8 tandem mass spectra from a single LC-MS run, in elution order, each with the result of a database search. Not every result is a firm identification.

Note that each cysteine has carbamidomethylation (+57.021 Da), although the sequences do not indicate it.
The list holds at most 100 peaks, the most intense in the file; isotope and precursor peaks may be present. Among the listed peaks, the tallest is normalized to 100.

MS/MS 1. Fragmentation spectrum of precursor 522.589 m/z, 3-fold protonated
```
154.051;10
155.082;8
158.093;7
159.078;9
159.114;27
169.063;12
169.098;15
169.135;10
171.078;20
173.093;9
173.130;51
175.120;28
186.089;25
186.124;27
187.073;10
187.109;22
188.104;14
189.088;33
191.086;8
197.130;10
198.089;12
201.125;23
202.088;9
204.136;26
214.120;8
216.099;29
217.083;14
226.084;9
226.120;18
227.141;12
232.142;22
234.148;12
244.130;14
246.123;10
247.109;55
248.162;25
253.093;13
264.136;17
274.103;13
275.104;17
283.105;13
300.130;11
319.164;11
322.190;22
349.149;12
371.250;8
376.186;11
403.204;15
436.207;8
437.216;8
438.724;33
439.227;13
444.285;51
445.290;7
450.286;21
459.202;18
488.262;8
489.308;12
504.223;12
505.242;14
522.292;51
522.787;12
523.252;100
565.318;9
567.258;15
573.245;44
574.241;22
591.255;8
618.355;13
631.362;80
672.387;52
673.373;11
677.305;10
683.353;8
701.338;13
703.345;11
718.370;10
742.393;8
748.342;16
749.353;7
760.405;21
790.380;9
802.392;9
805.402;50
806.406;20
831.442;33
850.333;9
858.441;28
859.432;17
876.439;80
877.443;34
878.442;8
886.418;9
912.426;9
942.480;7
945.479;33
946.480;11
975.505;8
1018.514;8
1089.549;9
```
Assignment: QYGQNVASH[Oxidation]DFRK - 90%
Formula: C67H100N22O22
Matched intensity: 24%
Cleavages seen: 8 of 12
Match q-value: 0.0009
Protein match: Egg-specific protein (693022, Q17219)
Location: 453-465
Measured neutral mass: 1564.745 Da
Peak identities: 264.136 is a2 | 275.104 is b2-NH3 | 300.130 is int GQN | 349.149 is b3 | 403.204 is y6²⁺ | 438.724 is y7²⁺ | 439.227 is y7²⁺ isotope | 450.286 is y3 | 459.202 is b4-H2O | 488.262 is y8²⁺ | 565.318 is y4 | 573.245 is b5-H2O | 591.255 is b5 | 701.338 is y5-NH3 | 718.370 is y5 | 805.402 is y6 | 806.406 is y6 isotope | 876.439 is y7 | 877.443 is y7 isotope | 878.442 is y7 2nd isotope | 975.505 is y8 | 1089.549 is y9

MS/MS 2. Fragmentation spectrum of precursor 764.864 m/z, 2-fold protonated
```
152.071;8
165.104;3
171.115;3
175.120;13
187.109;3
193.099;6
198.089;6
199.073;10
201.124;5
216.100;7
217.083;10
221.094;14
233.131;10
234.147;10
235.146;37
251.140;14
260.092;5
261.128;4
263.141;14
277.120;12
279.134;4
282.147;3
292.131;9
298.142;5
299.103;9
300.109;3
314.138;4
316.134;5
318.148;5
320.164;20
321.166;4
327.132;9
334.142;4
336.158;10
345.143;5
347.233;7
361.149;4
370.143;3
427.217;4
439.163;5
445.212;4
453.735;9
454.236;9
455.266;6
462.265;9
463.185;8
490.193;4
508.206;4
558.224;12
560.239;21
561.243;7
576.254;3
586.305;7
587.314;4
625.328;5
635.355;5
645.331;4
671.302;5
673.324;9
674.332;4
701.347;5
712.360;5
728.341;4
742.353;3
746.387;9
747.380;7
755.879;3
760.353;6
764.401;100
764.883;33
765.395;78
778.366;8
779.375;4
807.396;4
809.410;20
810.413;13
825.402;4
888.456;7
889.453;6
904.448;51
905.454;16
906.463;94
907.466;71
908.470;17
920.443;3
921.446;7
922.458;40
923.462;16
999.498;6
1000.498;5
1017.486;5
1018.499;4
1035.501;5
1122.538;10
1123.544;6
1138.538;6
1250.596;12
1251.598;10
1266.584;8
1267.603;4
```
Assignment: no confident match
Measured neutral mass: 1527.713 Da

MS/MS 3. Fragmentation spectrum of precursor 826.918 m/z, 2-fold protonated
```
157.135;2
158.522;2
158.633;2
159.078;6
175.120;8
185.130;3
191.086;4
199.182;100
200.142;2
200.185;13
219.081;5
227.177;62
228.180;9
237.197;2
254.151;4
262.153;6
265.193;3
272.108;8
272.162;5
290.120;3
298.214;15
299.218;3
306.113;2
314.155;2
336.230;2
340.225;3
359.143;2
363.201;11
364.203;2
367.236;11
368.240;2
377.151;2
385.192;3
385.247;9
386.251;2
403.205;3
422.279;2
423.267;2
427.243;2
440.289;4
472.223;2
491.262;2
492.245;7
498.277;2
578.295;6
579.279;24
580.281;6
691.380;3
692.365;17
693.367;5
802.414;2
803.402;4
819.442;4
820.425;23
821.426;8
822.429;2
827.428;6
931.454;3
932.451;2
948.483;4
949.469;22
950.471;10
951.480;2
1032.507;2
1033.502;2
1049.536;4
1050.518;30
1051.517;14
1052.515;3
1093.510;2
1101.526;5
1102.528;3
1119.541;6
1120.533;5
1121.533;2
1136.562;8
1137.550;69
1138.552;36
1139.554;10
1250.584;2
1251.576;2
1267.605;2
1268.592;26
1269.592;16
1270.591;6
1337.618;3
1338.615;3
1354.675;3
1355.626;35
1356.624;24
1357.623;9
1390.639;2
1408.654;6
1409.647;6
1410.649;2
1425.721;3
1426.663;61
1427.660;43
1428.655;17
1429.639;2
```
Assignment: LIASMSTEQLSQ[Deamidated]TSR - 95%
Formula: C67H117N19O27S
Matched intensity: 89%
Cleavages seen: 13 of 14
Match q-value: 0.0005
Measured neutral mass: 1651.821 Da
Peak identities: 157.135 is int IA-CO | 159.078 is int AS | 175.120 is y1 | 185.130 is int IA | 191.086 is int SM-CO | 199.182 is a2 | 200.185 is a2 isotope | 219.081 is int SM | 227.177 is b2 | 228.180 is b2 isotope | 254.151 is int IAS-H2O | 262.153 is y2 | 272.108 is int ASM-H2O | 272.162 is int IAS | 290.120 is int ASM | 298.214 is b3 | 299.218 is b3 isotope | 306.113 is int SMS | 363.201 is y3 | 364.203 is y3 isotope | 367.236 is b4-H2O | 368.240 is b4-H2O isotope | 377.151 is int ASMS | 385.247 is b4 | 386.251 is b4 isotope | 403.205 is int IASM | 492.245 is y4 | 498.277 is b5-H2O | 579.279 is y5 | 580.281 is y5 isotope | 692.365 is y6 | 693.367 is y6 isotope | 802.414 is y7-H2O | 803.402 is y7-NH3 | 820.425 is y7 | 821.426 is y7 isotope | 822.429 is y7 2nd isotope | 931.454 is y8-H2O | 932.451 is y8-H2O isotope | 949.469 is y8 | 950.471 is y8 isotope | 951.480 is y8 2nd isotope | 1032.507 is y9-H2O | 1033.502 is y9-H2O isotope | 1050.518 is y9 | 1051.517 is y9 isotope | 1052.515 is y9 2nd isotope | 1119.541 is y10-H2O | 1137.550 is y10 | 1138.552 is y10 isotope | 1139.554 is y10 2nd isotope | 1250.584 is y11-H2O | 1268.592 is y11 | 1269.592 is y11 isotope | 1270.591 is y11 2nd isotope | 1337.618 is y12-H2O | 1338.615 is y12-H2O isotope | 1355.626 is y12 | 1356.624 is y12 isotope | 1357.623 is y12 2nd isotope | 1408.654 is y13-H2O | 1409.647 is y13-H2O isotope | 1410.649 is y13-H2O 2nd isotope | 1426.663 is y13 | 1427.660 is y13 isotope | 1428.655 is y13 2nd isotope

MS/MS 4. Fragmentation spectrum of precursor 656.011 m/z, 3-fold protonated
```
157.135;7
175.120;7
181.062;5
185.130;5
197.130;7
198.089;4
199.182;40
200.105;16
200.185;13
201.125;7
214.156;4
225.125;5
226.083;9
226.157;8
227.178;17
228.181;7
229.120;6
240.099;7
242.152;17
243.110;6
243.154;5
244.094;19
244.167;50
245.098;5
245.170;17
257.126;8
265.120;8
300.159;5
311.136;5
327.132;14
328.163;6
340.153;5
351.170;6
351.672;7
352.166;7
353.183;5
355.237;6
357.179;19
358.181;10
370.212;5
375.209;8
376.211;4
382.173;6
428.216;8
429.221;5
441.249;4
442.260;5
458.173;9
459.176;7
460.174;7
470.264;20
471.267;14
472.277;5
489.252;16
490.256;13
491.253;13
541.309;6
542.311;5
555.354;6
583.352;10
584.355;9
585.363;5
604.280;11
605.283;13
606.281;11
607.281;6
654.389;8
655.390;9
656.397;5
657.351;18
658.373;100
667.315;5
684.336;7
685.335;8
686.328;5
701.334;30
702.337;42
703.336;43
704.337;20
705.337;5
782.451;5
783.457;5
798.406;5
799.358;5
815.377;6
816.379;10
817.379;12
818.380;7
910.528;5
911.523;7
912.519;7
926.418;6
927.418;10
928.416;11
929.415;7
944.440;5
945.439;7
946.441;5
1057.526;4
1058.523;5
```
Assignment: ILQDIAQQLQNPN[Deamidated]NMPK - 95%
Formula: C84H140N24O28S
Matched intensity: 35%
Cleavages seen: 12 of 16
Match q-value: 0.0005
Measured neutral mass: 1965.011 Da
Peak identities: 199.182 is a2 | 200.185 is a2 isotope | 226.157 is y2-H2O | 227.178 is b2 | 228.181 is b2 isotope | 244.167 is y2 | 245.170 is y2 isotope | 300.159 is int DIA | 327.132 is int NPN[Deamidated] | 328.163 is int AQQ | 351.170 is y6²⁺ | 355.237 is b3 | 357.179 is int LQD | 358.181 is int LQD isotope | 370.212 is int QQL | 375.209 is y3 | 376.211 is y3 isotope | 428.216 is int QDIA | 441.249 is int IAQQ | 458.173 is int PN[Deamidated]NM | 470.264 is b4 | 489.252 is y4 | 555.354 is a5 | 583.352 is b5 | 604.280 is y5 | 654.389 is b6 | 701.334 is y6 | 782.451 is b7 | 815.377 is y7 | 926.418 is y8-NH3

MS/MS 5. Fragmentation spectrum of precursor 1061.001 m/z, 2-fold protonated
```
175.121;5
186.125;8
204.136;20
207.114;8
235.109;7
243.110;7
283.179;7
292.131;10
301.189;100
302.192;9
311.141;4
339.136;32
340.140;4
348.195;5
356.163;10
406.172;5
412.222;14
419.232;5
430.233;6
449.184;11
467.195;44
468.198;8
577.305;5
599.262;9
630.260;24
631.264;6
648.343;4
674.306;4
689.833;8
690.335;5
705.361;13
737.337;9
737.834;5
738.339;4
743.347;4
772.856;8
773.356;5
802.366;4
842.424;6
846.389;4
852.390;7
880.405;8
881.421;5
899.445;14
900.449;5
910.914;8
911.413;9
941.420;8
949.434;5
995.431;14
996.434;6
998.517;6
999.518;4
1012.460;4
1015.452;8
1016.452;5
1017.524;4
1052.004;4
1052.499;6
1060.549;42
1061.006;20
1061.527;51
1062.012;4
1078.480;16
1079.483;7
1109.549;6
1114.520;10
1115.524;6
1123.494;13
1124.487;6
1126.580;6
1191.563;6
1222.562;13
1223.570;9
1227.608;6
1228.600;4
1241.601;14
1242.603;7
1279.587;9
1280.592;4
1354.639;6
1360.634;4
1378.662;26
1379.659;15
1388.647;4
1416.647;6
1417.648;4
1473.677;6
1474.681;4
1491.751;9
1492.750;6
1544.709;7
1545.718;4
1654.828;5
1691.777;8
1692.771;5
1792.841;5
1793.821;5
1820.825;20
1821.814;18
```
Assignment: [Formyl]-FYQYIHDQVGHGAFEPGK - 85% / anything else - 15%
Formula: C99H133N25O28
Matched intensity: 71%
Cleavages seen: 15 of 17
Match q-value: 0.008
Protein match: Egg-specific protein (693022, Q17219)
Location: 377-394
Measured neutral mass: 2119.987 Da
Peak identities: 186.125 is y2-H2O | 204.136 is y2 | 283.179 is y3-H2O | 292.131 is int YQ | 301.189 is y3 | 302.192 is y3 isotope | 311.141 is a2 | 339.136 is b2 | 340.140 is b2 isotope | 412.222 is y4-H2O | 430.233 is y4 | 449.184 is b3-H2O | 467.195 is b3 | 468.198 is b3 isotope | 577.305 is y5 | 630.260 is b4 | 631.264 is b4 isotope | 648.343 is y6 | 689.833 is y13²⁺ | 690.335 is y13²⁺ isotope | 705.361 is y7 | 737.337 is b12²⁺ | 737.834 is b12²⁺ isotope | 738.339 is b12²⁺ 2nd isotope | 743.347 is b5 | 772.856 is b13²⁺ | 773.356 is b13²⁺ isotope | 842.424 is y8 | 846.389 is b14²⁺ | 880.405 is b6 | 899.445 is y9 | 900.449 is y9 isotope | 910.914 is b15²⁺ | 911.413 is b15²⁺ isotope | 995.431 is b7 | 996.434 is b7 isotope | 998.517 is y10 | 999.518 is y10 isotope | 1052.004 is prec-H2O²⁺ | 1052.499 is prec-H2O²⁺ isotope | 1061.006 is prec²⁺ | 1109.549 is y11-NH3 | 1123.494 is b8 | 1126.580 is y11 | 1222.562 is b9 | 1223.570 is b9 isotope | 1241.601 is y12 | 1242.603 is y12 isotope | 1279.587 is b10 | 1280.592 is b10 isotope | 1360.634 is y13-H2O | 1378.662 is y13 | 1379.659 is y13 isotope | 1388.647 is a11 | 1416.647 is b11 | 1417.648 is b11 isotope | 1473.677 is b12 | 1474.681 is b12 isotope | 1491.751 is y14 | 1492.750 is y14 isotope | 1544.709 is b13 | 1545.718 is b13 isotope | 1654.828 is y15 | 1691.777 is b14 | 1692.771 is b14 isotope | 1820.825 is b15 | 1821.814 is b15 isotope

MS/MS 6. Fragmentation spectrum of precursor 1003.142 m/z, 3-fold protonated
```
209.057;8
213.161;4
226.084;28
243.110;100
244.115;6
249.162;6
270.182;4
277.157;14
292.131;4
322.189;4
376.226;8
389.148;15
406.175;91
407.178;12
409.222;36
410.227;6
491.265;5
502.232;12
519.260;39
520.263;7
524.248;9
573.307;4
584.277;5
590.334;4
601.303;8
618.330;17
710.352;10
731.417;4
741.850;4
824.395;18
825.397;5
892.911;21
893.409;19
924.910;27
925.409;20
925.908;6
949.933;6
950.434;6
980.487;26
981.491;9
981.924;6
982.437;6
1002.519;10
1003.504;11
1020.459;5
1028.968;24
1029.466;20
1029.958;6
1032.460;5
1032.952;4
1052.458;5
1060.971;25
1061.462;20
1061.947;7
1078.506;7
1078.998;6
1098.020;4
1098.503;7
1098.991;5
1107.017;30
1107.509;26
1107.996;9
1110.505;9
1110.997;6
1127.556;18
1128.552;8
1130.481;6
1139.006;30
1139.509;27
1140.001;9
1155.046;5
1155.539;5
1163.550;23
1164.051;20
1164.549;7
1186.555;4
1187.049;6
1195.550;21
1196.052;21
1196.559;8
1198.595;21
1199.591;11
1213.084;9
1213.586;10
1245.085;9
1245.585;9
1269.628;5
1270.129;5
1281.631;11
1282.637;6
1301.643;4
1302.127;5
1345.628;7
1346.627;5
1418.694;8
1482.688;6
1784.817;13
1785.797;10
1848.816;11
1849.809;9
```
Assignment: NQYLVLGVGTNPN[Ammonia-loss]GDHM[Oxidation]AFGVNSVDSFR - 70% / anything else - 30%
Measured neutral mass: 3006.404 Da
Peak identities: 213.161 is int LV | 226.084 is b2-NH3 | 243.110 is b2 | 244.115 is b2 isotope | 249.162 is int YL-CO | 270.182 is int VLG | 277.157 is int YL | 292.131 is int QY | 322.189 is y2 | 376.226 is int YLV | 389.148 is b3-NH3 | 406.175 is b3 | 407.178 is b3 isotope | 409.222 is y3 | 410.227 is y3 isotope | 491.265 is a4 | 502.232 is b4-NH3 | 519.260 is b4 | 520.263 is b4 isotope | 524.248 is y4 | 590.334 is a5 | 601.303 is b5-NH3 | 618.330 is b5 | 710.352 is y6 | 731.417 is b6 | 741.850 is y13²⁺ | 824.395 is y7 | 825.397 is y7 isotope | 892.911 is y17-CH4SO²⁺ | 893.409 is y17-CH4SO²⁺ isotope | 924.910 is y17²⁺ | 925.409 is y17²⁺ isotope | 925.908 is y17²⁺ 2nd isotope | 949.933 is y18-CH4SO²⁺ | 950.434 is y18-CH4SO²⁺ isotope | 980.487 is y9 | 981.491 is y9 isotope | 981.924 is y18²⁺ | 1028.968 is y20-CH4SO²⁺ | 1029.466 is y20-CH4SO²⁺ isotope | 1032.460 is y19²⁺ | 1032.952 is y19²⁺ isotope | 1060.971 is y20²⁺ | 1078.506 is y21-CH4SO²⁺ | 1078.998 is y21-CH4SO²⁺ isotope | 1107.017 is y22-CH4SO²⁺ | 1110.505 is y21²⁺ | 1127.556 is y10 | 1128.552 is y10 isotope | 1139.006 is y22²⁺ | 1139.509 is y22²⁺ isotope | 1140.001 is y22²⁺ 2nd isotope | 1163.550 is y23-CH4SO²⁺ | 1164.051 is y23-CH4SO²⁺ isotope | 1164.549 is y23-CH4SO²⁺ 2nd isotope | 1186.555 is y23-H2O²⁺ | 1187.049 is y23-H2O²⁺ isotope | 1195.550 is y23²⁺ | 1196.052 is y23²⁺ isotope | 1196.559 is y23²⁺ 2nd isotope | 1198.595 is y11 | 1199.591 is y11 isotope | 1213.084 is y24-CH4SO²⁺ | 1213.586 is y24-CH4SO²⁺ isotope | 1245.085 is y24²⁺ | 1245.585 is y24²⁺ isotope | 1269.628 is y25-CH4SO²⁺ | 1270.129 is y25-CH4SO²⁺ isotope | 1281.631 is y12-CH4SO | 1282.637 is y12-CH4SO isotope | 1301.643 is y25²⁺ | 1345.628 is y12 | 1346.627 is y12 isotope | 1418.694 is y13-CH4SO | 1482.688 is y13 | 1784.817 is y17-CH4SO | 1848.816 is y17 | 1849.809 is y17 isotope

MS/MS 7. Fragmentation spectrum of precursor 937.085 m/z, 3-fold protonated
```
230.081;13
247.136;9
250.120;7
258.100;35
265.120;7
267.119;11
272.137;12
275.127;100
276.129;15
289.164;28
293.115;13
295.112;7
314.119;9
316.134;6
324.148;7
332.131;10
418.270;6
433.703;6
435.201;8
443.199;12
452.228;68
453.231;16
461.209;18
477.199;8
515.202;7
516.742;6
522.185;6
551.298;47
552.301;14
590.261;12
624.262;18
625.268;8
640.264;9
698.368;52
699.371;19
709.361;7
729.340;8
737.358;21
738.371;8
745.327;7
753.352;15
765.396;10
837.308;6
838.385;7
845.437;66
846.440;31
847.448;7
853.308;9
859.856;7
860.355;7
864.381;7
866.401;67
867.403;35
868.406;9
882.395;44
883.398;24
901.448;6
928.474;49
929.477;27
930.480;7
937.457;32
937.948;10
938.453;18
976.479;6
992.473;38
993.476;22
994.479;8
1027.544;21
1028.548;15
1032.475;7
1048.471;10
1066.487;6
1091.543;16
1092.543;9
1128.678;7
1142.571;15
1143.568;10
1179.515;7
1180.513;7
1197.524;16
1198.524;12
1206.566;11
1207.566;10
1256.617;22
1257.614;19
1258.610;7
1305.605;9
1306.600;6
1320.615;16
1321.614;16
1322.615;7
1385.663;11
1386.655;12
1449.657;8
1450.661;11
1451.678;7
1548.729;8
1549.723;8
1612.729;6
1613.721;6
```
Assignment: none found
Measured neutral mass: 2808.233 Da

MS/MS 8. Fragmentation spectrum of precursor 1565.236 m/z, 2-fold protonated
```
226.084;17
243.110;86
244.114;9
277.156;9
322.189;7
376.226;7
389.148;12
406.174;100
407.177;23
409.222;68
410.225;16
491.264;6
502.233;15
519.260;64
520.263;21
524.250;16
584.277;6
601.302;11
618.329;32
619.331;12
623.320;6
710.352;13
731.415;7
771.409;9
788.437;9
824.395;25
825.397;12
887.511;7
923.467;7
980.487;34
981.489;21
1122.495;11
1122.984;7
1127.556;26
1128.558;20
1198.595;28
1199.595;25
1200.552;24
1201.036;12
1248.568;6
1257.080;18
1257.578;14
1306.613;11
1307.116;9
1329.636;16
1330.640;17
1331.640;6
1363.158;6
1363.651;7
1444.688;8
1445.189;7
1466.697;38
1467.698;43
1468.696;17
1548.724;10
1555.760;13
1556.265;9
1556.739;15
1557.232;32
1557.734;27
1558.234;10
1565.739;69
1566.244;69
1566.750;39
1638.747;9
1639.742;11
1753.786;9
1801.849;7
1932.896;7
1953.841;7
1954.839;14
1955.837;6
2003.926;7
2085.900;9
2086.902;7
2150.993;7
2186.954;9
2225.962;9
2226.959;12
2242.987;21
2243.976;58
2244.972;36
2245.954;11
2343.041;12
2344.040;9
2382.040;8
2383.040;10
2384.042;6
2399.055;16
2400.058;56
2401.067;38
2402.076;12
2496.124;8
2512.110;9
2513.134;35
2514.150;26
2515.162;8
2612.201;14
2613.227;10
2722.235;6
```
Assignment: NQYLVLGVGTNW[Dioxidation]NGDHMAFGVNSVDSFR - 85% / anything else - 15%
Formula: C137H201N39O44S
Matched intensity: 60%
Cleavages seen: 20 of 27
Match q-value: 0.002
Measured neutral mass: 3128.457 Da
Peak identities: 226.084 is b2-NH3 | 243.110 is b2 | 244.114 is b2 isotope | 277.156 is int YL | 322.189 is y2 | 376.226 is int YLV | 389.148 is b3-NH3 | 406.174 is b3 | 407.177 is int MAFG | 409.222 is y3 | 410.225 is y3 isotope | 491.264 is a4 | 502.233 is b4-NH3 | 519.260 is b4 | 520.263 is b4 isotope | 524.250 is y4 | 601.302 is b5-NH3 | 618.329 is b5 | 619.331 is b5 isotope | 623.320 is y5 | 710.352 is y6 | 731.415 is b6 | 771.409 is b7-NH3 | 788.437 is b7 | 824.395 is y7 | 825.397 is y7 isotope | 887.511 is b8 | 923.467 is y8 | 980.487 is y9 | 981.489 is y9 isotope | 1127.556 is y10 | 1128.558 is y10 isotope | 1198.595 is y11 | 1199.595 is y11 isotope | 1329.636 is y12 | 1330.640 is y12 isotope | 1331.640 is y12 2nd isotope | 1466.697 is y13 | 1467.698 is y13 isotope | 1468.696 is y13 2nd isotope | 1556.739 is prec-NH3²⁺ | 1557.232 is prec-NH3²⁺ isotope | 1557.734 is prec-NH3²⁺ 2nd isotope | 1558.234 is prec-NH3²⁺ 3rd isotope | 1638.747 is y15 | 1639.742 is y15 isotope | 1953.841 is y17-NH3 | 1954.839 is y17-NH3 isotope | 1955.837 is y17-NH3 2nd isotope | 2225.962 is y20-NH3 | 2226.959 is y20-NH3 isotope | 2242.987 is y20 | 2382.040 is y22-NH3 | 2383.040 is y22-NH3 isotope | 2384.042 is y22-NH3 2nd isotope | 2399.055 is y22

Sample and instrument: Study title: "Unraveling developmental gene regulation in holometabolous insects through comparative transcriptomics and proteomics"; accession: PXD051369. The sample under study is from Bombyx mori. Developmental time course of the silkworm Bombyx mori covering egg, larval, pupal and adult stages, profiled by paired proteomics and 3' RNA-seq from the same whole-animal samples. Five pooled replicates per timepoint were measured by label-free single-shot proteomics to characterise stage-specific protein dynamics and compare them with transcripts and with Drosophila melanogaster. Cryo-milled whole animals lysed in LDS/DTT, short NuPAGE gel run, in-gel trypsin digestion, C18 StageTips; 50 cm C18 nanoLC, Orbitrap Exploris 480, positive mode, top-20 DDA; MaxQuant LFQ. Proteolysis: trypsin. The fragmentation method was HCD, and the measurements were made on Orbitrap Exploris 480.